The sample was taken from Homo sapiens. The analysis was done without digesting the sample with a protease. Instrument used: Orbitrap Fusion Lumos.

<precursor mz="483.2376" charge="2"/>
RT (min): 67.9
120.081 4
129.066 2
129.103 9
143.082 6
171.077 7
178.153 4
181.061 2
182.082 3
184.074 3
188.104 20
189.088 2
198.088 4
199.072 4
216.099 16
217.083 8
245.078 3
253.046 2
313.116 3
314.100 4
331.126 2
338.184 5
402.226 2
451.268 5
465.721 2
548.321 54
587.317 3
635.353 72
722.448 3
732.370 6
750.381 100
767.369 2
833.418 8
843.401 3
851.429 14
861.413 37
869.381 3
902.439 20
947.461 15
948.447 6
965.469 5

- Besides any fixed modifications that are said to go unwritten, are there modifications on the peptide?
  Nope.

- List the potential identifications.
  * NTDSPLRY [99%]

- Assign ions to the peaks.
  m/z 182.082: y1
m/z 188.104: a2
m/z 189.088: int TD-CO
m/z 198.088: b2-H2O
m/z 199.072: b2-NH3
m/z 216.099: b2
m/z 217.083: int TD
m/z 313.116: b3-H2O
m/z 314.100: b3-NH3
m/z 331.126: b3
m/z 338.184: y2
m/z 451.268: y3
m/z 548.321: y4
m/z 635.353: y5
m/z 732.370: y6-H2O
m/z 750.381: y6
m/z 767.369: b7-NH3
m/z 833.418: y7-H2O
m/z 851.429: y7
m/z 965.469: p

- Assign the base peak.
  That peak, m/z 750.381, is y6: the last 6 residues (DSPLRY), charge 1+.

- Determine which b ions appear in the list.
  b2 and b3.